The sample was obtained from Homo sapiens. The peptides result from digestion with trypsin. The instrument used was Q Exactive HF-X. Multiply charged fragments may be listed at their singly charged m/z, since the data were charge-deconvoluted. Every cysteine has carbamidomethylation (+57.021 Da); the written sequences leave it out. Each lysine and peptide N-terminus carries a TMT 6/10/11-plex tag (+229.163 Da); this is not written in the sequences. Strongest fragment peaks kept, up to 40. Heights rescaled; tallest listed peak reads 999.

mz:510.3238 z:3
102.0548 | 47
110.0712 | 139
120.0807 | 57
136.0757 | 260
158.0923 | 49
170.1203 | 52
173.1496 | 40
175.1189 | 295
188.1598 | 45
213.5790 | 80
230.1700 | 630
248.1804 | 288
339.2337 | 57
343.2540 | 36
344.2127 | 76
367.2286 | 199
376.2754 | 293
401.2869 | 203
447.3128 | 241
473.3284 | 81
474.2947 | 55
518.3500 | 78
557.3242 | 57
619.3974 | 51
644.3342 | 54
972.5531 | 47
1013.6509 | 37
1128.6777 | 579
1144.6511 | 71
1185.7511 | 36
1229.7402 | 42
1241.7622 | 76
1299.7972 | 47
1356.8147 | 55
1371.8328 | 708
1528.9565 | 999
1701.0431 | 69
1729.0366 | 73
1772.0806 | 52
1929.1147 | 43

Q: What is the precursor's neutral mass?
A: Mass (neutral) 1527.950 Da, computed as (m/z − 1.00728) × 3.

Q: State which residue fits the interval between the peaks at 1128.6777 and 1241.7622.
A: The gap equals 113.0845 and corresponds to leucine or isoleucine (L/I), which has a residue mass of 113.0841.

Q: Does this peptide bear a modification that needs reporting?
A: None.

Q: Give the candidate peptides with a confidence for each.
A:
#1 NVNVKDILR (0.99)

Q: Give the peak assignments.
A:
y1 175.12
y3 401.29
y8 1185.75
b1 344.21
b3 557.32
b5 1013.65
b6 1128.68
b7 1241.76
y1-NH3 158.09
p 1528.96
tag ion 230.17